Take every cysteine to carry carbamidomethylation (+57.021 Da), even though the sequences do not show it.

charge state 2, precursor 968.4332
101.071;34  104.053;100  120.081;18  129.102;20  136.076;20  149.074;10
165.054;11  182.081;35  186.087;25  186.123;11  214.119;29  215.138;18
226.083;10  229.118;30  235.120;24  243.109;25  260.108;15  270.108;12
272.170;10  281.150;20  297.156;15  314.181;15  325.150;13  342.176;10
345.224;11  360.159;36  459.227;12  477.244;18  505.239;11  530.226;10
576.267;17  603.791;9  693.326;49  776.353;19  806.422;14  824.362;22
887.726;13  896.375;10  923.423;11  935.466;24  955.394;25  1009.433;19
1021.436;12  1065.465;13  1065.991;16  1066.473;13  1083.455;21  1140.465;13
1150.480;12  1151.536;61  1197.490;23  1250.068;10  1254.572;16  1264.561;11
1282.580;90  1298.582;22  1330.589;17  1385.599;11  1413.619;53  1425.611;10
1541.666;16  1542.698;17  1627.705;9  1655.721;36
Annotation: 182.081 = y1, 281.150 = y2, 229.118 = b2, 360.159 = b3, 459.227 = b4, 806.422 = b7, 935.466 = b8, 1151.536 = b10, 576.267 = b10^2, 1282.580 = b11, 1413.619 = b12, 1541.666 = b13, 1655.721 = b15, 1264.561 = b11-H2O, 186.087 = int(QG), 214.119 = int(GGV), 235.120 = int(PH), 243.109 = int(QGG), 260.108 = int(MQ), 342.176 = int(QGGV), 477.244 = int(PHLE), 101.071 = immonium Q, 104.053 = immonium M, 136.076 = immonium Y
First choice: LDMVPHLETDMMQGGVY
Confidence: almost certain, 99%
Close rivals: nothing close
Molecular formula: C83H130N20O27S3
Calculated monoisotopic mass: 1934.8576 Da
Intensity explained: 56%
Organism: Homo sapiens
Neutral mass: 1934.852 Da

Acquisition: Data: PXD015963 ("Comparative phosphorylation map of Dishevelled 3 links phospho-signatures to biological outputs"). Species sampled: Homo sapiens. Conditions of this sample: strain: HEK293T; material: cells, anti-FLAG immunoprecipitate (DVL3 gel band); genotype: FLAG-DVL3 overexpression; treatment: control (empty vector pcDNA3); extract: unenriched digest. Digested with trypsin. MS instrument: LTQ Orbitrap Elite | fragmentation: HCD.